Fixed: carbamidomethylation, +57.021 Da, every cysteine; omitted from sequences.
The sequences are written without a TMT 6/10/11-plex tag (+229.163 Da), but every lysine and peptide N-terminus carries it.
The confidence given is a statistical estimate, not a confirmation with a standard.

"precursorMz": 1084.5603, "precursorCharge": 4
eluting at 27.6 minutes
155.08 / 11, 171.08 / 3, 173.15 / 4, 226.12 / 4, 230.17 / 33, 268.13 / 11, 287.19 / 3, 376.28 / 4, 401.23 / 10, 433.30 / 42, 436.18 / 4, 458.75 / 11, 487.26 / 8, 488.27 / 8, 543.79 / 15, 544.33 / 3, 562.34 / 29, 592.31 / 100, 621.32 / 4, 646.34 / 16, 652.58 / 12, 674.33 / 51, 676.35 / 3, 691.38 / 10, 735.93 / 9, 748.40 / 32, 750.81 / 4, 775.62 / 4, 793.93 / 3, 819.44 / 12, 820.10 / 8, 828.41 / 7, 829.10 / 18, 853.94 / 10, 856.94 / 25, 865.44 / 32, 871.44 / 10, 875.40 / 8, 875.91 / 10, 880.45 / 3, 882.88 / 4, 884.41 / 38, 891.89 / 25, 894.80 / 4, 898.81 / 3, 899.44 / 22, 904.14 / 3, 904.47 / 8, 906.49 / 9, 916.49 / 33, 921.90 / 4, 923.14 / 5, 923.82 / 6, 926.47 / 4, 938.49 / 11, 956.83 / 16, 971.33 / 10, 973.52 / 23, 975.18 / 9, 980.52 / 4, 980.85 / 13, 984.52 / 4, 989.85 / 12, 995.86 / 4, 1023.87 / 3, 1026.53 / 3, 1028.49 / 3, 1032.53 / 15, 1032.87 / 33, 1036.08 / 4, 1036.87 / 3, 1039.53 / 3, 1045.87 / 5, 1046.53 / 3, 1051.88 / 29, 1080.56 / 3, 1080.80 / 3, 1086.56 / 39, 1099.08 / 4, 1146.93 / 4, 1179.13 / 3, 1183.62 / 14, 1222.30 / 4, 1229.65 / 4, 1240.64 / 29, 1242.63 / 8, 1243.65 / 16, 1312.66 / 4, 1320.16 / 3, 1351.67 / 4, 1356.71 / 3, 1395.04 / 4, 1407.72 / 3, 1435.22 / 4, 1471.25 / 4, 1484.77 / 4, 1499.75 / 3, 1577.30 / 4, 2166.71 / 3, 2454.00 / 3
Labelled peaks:
155.08 → internal-PG
171.08 → internal-P[Oxidation]G
226.12 → internal-PGA
230.17 → intact tag
268.13 → internal-GPP[Oxidation]
287.19 → b(1)
376.28 → y(1)
401.23 → b(2)
433.30 → y(2)
458.75 → y(7)^2
487.26 → y(8)^2
488.27 → b(3)
543.79 → y(9)^2
544.33 → y(3)-H2O
562.34 → y(3)
592.31 → y(10)^2
646.34 → a(5)
674.33 → b(5)
676.35 → y(12)-NH3^2
691.38 → y(4)
748.40 → y(5)
819.44 → y(6)
828.41 → b(7)
829.10 → b(20)^3
856.94 → b(14)^2
871.44 → a(8)
880.45 → b(22)^3
899.44 → b(8)
904.14 → b(23)^3
904.47 → b(23)^3 isotope
916.49 → y(7)
956.83 → b(25)^3
973.52 → y(8)
989.85 → b(26)^3
1032.53 → b(27)^3
1032.87 → b(27)^3 isotope
1086.56 → y(9)
1183.62 → y(10)
1240.64 → y(11)
1351.67 → y(12)-NH3
Call: GNSGEPGAP[Oxidation]GNKGDTGAKGEPGATGVQGPP[Oxidation]GPAGEEGK
Estimated confidence: moderate
Neutral mass: 4334.212 Da

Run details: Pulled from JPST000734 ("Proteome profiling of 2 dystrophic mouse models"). The sample comes from Mus musculus. The sample: strain: C57BL/6 background; material: tibialis anterior muscle; health: mixed: healthy and Duchenne muscular dystrophy models; multiplexed genotypes: wild type, mdx, mdx52 (3 mice each); fraction: IEF fraction 56. The peptides come from proteins digested with trypsin. Spectra were recorded on Q Exactive using HCD fragmentation.